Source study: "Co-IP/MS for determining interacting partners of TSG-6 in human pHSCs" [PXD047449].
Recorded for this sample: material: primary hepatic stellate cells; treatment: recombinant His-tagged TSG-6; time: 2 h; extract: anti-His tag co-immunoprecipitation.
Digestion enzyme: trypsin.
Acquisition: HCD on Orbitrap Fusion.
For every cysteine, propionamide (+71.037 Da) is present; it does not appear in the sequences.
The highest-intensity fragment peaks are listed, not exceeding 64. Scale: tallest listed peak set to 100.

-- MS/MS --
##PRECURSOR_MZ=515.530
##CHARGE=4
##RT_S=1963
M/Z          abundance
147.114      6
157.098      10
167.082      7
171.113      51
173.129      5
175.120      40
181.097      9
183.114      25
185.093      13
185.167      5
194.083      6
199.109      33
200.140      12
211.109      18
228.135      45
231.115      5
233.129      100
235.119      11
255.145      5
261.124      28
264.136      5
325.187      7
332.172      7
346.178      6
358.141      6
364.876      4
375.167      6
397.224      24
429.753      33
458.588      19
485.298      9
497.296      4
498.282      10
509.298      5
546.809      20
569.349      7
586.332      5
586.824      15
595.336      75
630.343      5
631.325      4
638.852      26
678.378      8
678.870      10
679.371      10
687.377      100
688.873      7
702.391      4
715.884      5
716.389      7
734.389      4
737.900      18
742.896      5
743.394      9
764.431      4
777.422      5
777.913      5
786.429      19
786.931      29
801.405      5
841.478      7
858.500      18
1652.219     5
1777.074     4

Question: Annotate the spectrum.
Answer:
- y1, 175.120
- y4, 485.298
- y7, 858.500
- y7 2+, 429.753
- y8 2+, 498.282
- y9 2+, 546.809
- y9 3+, 364.876
- y10 2+, 595.336
- y10 3+, 397.224
- y11 2+, 638.852
- y12 2+, 687.377
- y12 3+, 458.588
- y13 2+, 737.900
- y14 2+, 786.429
- b2, 228.135
- b3, 325.187
- y7-NH3, 841.478
- y10-NH3 2+, 586.824
- y11-NH3 2+, 630.343
- y12-H2O 2+, 678.378
- y12-NH3 2+, 678.870
- y14-H2O 2+, 777.422
- y14-NH3 2+, 777.913
- b2-NH3, 211.109
- a2, 200.140
- internal PS-CO, 157.098
- internal PS-H2O, 167.082
- internal PT-CO, 171.113
- internal PT-H2O, 181.097
- internal PS, 185.093
- internal PT, 199.109
- internal PY-CO, 233.129
- internal PH, 235.119
- internal PY, 261.124
- internal PPH, 332.172
- internal NPY, 375.167
- y12-NH3 2+ 13C, 679.371
- y14 2+ 13C, 786.931

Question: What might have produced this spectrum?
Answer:
#1 LNPYPTPSPPHPLYPGRR | confident, 99%

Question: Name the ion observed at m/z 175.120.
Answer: m/z 175.120 is identified as y1, representing the last residue (R), charge 1+.